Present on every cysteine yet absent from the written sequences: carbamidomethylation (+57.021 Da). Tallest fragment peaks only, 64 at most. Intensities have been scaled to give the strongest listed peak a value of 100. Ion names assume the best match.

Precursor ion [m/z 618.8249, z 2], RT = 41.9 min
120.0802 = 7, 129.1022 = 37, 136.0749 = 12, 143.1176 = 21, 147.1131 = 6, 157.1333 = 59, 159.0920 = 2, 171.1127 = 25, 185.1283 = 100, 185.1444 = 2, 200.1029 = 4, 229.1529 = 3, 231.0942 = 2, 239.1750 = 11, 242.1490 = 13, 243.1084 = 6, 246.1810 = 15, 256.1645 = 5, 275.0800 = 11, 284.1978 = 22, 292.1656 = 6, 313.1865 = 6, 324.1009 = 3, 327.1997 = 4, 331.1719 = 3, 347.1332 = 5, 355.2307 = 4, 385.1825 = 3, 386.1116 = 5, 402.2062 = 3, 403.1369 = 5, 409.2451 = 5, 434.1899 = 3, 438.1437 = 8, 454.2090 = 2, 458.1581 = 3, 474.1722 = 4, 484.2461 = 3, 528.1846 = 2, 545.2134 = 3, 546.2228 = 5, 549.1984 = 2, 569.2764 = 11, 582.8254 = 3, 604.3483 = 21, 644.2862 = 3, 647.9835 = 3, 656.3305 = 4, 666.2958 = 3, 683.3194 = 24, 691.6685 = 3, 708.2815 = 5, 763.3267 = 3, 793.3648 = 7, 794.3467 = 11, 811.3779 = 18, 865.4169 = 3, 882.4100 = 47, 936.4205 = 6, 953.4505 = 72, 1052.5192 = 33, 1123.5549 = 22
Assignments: 246.1810: y2, 409.2451: y3, 569.2764: y4, 683.3194: y5, 811.3779: y6, 882.4100: y7, 953.4505: y8, 1052.5192: y9, 1123.5549: y10, 185.1283: b2, 284.1978: b3, 355.2307: b4, 229.1529: y2-NH3, 666.2958: y5-NH3, 794.3467: y6-NH3, 936.4205: y8-NH3, 157.1333: a2, 143.1176: int(AV-CO), 171.1127: int(AV), 200.1029: int(AQ), 242.1490: int(AVA), 243.1084: int(QN), 275.0800: int(NC), 292.1656: int(YK), 313.1865: int(AVAA), 324.1009: int(CY), 385.1825: int(AAQN), 403.1369: int(QNC), 438.1437: int(NCY), 136.0749: immonium Y
Best hit: IAVAAQNCYKV
Match probability: 0.99
Other contenders: n/a
Modifications: only the fixed ones | Molecular formula: C54H89N15O16S | Mass error: +1.6 ppm | Bond coverage: 9 of 10 | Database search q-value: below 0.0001 | From protein: Triosephosphate isomerase (TPI1, P60174) | Species: Homo sapiens | Residues whose order the peaks leave open: K10-V11

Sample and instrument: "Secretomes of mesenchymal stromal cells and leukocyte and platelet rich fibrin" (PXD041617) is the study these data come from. In terms of species, the sample is from Homo sapiens. Sample conditions: material: L-PRF conditioned medium; extract: conditioned medium, 3 kDa ultrafiltration. Proteins were digested with trypsin. Precursors were fragmented using HCD; instrument: LTQ Orbitrap Elite.